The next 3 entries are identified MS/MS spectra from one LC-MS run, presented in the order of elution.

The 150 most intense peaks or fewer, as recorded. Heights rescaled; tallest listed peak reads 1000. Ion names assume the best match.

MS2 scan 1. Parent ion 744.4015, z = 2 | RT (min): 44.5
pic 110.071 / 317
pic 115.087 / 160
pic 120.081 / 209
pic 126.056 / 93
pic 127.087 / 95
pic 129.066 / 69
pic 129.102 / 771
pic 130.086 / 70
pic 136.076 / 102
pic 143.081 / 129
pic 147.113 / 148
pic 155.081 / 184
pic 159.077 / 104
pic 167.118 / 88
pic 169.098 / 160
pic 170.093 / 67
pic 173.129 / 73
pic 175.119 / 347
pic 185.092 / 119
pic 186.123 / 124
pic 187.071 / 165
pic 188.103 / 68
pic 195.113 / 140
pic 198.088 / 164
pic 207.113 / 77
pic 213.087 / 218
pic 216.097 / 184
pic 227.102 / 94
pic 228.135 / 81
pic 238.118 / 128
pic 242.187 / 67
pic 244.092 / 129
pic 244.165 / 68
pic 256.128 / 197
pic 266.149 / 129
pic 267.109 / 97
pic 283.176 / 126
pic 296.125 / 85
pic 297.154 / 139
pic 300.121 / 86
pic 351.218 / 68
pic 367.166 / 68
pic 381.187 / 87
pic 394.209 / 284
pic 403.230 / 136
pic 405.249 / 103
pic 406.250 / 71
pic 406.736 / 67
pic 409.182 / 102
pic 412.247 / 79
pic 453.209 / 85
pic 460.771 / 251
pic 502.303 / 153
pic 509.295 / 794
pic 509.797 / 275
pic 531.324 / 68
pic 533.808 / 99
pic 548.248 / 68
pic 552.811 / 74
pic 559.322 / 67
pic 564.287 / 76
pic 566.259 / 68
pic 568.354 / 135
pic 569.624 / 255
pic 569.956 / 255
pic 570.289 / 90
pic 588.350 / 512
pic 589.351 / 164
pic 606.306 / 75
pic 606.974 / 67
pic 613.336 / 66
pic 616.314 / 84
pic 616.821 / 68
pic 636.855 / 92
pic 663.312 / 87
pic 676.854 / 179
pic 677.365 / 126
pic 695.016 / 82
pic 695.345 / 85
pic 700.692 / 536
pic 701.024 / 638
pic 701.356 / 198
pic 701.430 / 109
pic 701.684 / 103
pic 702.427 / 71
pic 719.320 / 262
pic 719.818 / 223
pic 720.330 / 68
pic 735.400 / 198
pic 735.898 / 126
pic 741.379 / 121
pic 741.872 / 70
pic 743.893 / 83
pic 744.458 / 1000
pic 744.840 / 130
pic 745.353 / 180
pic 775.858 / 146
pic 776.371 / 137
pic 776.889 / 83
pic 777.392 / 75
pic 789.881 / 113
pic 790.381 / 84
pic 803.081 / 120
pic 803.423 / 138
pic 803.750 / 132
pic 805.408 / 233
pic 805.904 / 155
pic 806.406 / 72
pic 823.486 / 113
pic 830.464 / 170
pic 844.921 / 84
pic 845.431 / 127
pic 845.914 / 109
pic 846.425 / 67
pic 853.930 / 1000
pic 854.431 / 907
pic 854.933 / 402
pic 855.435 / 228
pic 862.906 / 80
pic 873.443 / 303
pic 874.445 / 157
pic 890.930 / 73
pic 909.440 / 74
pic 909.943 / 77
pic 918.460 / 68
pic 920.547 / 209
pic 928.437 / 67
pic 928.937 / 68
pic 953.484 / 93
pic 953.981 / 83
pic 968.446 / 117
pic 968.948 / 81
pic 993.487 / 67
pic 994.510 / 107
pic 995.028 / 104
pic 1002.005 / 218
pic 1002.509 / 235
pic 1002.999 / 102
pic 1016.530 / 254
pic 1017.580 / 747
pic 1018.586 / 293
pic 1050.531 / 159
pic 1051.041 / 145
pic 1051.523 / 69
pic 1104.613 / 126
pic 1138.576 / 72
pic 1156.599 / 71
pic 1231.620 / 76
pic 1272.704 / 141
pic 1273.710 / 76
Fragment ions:
- y1 +R, 175.119
- y7, 613.336
- y9 +PL, 823.486
- y9++, 412.247
- y10++ +P, 460.771
- y11 +P, 1017.580
- y11++, 509.295
- y12 +S, 1104.613
- y12++, 552.811
- y14 +PA, 1272.704
- y14++, 636.855
- b2 +QS, 216.097
- b2-H2O, 198.088
- b3-NH3, 296.125
- b4-NH3, 367.166
- b5-H2O, 453.209
- a2, 188.103
- p-H2O++, 735.400
- int(LGG), 228.135
- int(SPA-H2O), 238.118
- int(SPA), 256.128
- int(PPPL), 405.249
- y11++ 13C, 509.797
- p-H2O++ 13C, 735.898
- y11 13C, 1018.586
- y14 13C, 1273.710
What it could be:
1. QSPASPPPLGGGAPVR (0.90)

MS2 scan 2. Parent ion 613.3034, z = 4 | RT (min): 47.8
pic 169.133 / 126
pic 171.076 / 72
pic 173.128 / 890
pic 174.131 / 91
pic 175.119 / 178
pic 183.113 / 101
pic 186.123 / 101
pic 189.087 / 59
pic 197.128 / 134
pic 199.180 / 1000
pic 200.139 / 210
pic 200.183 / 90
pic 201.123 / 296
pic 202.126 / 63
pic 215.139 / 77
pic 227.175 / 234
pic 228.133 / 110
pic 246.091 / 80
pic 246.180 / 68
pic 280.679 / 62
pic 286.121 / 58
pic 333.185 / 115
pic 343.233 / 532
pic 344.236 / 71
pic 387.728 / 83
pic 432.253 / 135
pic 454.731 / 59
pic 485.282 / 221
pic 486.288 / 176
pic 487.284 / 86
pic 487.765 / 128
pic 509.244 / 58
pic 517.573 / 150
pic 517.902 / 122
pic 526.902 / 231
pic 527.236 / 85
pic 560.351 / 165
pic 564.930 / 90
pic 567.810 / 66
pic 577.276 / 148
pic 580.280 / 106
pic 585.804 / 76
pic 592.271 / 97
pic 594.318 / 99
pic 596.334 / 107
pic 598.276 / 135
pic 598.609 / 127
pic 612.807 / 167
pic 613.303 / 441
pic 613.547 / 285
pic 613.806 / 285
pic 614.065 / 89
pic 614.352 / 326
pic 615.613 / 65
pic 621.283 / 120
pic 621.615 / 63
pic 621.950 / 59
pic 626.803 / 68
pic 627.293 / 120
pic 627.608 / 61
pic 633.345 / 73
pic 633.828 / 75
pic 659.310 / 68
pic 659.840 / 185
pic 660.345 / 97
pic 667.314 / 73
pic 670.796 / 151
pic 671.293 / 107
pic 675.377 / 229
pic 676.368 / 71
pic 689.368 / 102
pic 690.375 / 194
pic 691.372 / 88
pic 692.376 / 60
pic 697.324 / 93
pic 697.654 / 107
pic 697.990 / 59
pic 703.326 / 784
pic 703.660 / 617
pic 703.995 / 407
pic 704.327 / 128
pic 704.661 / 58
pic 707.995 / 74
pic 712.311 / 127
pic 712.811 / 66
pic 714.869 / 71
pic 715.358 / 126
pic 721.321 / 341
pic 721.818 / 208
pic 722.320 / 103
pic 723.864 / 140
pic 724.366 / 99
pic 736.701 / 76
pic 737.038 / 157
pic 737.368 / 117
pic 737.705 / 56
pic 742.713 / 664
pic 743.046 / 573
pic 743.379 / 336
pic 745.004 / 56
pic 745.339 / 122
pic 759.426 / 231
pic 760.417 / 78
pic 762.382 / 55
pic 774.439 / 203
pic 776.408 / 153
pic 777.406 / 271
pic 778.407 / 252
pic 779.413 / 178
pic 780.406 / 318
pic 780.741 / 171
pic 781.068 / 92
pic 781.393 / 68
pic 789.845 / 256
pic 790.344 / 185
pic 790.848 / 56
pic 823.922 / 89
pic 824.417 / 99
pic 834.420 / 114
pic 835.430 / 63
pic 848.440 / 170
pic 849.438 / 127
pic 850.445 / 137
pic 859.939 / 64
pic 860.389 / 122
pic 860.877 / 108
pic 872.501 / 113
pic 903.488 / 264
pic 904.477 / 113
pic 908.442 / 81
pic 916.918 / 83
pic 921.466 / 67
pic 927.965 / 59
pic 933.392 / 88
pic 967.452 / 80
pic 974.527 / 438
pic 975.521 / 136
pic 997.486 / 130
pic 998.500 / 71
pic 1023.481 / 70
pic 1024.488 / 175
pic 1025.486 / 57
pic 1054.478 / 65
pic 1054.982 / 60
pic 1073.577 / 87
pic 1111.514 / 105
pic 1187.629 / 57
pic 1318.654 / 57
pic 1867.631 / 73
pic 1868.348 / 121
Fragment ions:
- y2 +VK, 246.180
- y3 +P, 343.233
- y7, 759.426
- y8 +L, 872.501
- b11++, 670.796
- b12++ +T, 721.321
- b13++ +H, 789.845
- b13+++, 526.902
- b15+++ +LT, 598.276
- b16+++ +S, 627.293
- b18++ +LD, 1054.478
- b18+++, 703.326
- y16-NH3++, 927.965
- b12-H2O++, 712.311
- p++++, 613.303
- y3 13C, 344.236
- b13+++ 13C, 527.236
- b15+++ 13C, 598.609
- b11++ 13C, 671.293
- b18+++ 13C, 703.660
- b18+++ 13C2, 703.995
- b18+++ 13C3, 704.327
- b12-H2O++ 13C, 712.811
- b12++ 13C, 721.818
- b12++ 13C2, 722.320
- b13++ 13C, 790.344
- b13++ 13C2, 790.848
- b18++ 13C, 1054.982
What it could be:
1. SYRGDREAFEETHLTSLDPVK (0.90)
Probably co-isolated: IIGAKDHASIQMNVAEVDKVTGR (4+), giving y1 175.119, b2 227.175, y3 333.185, y4 432.253, y5 560.351, y6 675.377, y8 903.488, y9 974.527, y11 1187.629

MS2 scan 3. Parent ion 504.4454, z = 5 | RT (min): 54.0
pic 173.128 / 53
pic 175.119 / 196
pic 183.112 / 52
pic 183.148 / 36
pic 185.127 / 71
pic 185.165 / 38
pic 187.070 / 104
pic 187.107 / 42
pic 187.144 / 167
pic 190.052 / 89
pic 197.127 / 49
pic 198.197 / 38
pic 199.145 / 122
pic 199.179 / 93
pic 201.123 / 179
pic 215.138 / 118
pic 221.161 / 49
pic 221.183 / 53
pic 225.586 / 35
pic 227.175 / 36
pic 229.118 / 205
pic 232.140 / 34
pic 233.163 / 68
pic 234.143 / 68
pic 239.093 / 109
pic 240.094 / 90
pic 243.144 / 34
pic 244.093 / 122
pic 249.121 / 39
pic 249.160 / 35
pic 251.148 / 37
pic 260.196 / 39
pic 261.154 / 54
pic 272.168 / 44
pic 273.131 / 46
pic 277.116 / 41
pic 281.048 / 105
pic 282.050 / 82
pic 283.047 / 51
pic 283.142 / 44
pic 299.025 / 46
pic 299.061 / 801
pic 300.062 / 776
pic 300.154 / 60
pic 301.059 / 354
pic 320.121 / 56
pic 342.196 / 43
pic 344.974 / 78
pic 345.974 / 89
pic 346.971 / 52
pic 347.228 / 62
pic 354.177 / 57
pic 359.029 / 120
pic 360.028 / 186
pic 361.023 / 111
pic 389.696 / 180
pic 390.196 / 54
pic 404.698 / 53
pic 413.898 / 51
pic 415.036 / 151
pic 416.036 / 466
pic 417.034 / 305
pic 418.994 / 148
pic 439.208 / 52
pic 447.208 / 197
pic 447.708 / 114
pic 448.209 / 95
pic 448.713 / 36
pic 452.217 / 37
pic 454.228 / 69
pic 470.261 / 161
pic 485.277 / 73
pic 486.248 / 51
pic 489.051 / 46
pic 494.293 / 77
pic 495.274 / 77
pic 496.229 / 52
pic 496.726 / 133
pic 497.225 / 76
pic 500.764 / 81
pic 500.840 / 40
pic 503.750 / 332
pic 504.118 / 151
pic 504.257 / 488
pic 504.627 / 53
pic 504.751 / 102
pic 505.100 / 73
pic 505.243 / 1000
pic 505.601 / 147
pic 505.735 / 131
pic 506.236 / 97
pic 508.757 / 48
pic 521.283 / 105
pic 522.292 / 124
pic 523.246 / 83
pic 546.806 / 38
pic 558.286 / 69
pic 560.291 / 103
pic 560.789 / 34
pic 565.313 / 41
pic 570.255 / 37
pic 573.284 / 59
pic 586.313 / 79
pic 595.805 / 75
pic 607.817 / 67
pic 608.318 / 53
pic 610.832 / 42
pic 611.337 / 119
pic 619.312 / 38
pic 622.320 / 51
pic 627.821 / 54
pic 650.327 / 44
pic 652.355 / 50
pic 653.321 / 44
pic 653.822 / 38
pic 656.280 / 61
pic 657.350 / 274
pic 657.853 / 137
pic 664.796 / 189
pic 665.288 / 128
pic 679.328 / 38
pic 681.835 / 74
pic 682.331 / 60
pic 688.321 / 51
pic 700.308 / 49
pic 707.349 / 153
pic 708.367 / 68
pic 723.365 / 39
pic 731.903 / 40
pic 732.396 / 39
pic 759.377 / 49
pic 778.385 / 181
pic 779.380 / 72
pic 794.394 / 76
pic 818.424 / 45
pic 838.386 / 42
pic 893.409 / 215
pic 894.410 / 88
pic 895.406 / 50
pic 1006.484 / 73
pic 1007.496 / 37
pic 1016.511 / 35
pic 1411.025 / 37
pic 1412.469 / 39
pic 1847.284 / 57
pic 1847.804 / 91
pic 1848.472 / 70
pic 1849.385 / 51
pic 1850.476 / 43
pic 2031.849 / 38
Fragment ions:
- y1 +R, 175.119
- y4 +SMK, 521.283
- y5 +E, 650.327
- y6 +G, 707.349
- y6++, 354.177
- y7 +A, 778.385
- y7++, 389.696
- y8 +D, 893.409
- y8++, 447.208
- y9 +L, 1006.484
- y10++ +L, 560.291
- y11++ +A, 595.805
- y12++ +D, 653.321
- y13++ +G, 681.835
- y23+++, 794.394
- b4, 452.217
- b5 +L, 565.313
- b6 +G, 622.320
- b8++ +GE, 404.698
- b13++, 664.796
- b14++ +A, 700.308
- b9-H2O++, 439.208
- b10-H2O++, 496.229
- b10-NH3++, 496.726
- b11-NH3++, 570.255
- b13-NH3++, 656.280
- p-H2O^5, 500.840
- int(GGE), 244.093
- int(ELG), 300.154
- int(FGD), 320.121
- y7++ 13C, 390.196
- y8++ 13C, 447.708
- y8++ 13C2, 448.209
- y8++ 13C3, 448.713
- b10-NH3++ 13C, 497.225
- y10++ 13C, 560.789
- y12++ 13C, 653.822
- y13++ 13C, 682.331
- y8 13C, 894.410
- y8 13C2, 895.406
What it could be:
1. HGKELGGESNFGDALLDAGESMKR (0.99)
Probably co-isolated: KDEISVDSLDFNK (3+), giving y2 261.154, y4 523.246, b5 573.284, y6 723.365, y7 838.386

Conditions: Organism: Homo sapiens. Sample conditions: strain: HEK293; material: cell lysate; extract: GFP-Trap affinity pull-down. Proteins were subjected to digestion with trypsin. Instrument used: Q Exactive HF-X. Fragmentation used: HCD.